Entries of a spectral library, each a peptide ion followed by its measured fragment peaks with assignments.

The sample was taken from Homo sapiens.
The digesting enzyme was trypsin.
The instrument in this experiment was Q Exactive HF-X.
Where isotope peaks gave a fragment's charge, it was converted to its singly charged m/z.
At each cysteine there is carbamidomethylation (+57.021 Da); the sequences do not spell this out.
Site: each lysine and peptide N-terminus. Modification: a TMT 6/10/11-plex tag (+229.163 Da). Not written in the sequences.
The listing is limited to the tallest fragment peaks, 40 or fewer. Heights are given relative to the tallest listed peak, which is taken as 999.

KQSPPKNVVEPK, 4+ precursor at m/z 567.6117
175.119=85
214.367=85
230.171=447 intact tag
376.277=143 y1
473.330=566 y2
559.435=75 a1
584.360=66 y3-H2O
587.430=101 b1
602.372=97 y3
687.493=97 a2
701.441=102 y4
715.489=109 b2
774.526=248 a3
802.521=252 b3
1059.604=154
1128.708=128
1172.689=78
1285.774=79
1311.808=175
1368.866=77 y8
1382.885=68
1439.934=81 a7
1466.924=260
1467.928=267 b7
1539.003=308 a8
1545.863=307
1547.872=188
1566.998=200 b8
1640.997=52
1667.072=201
1701.988=928
1795.111=223 b10
1953.188=131
2038.269=59
2093.290=66
2096.297=59
2110.306=272
2112.312=611
2250.410=89
2268.438=999
Match confidence: 99%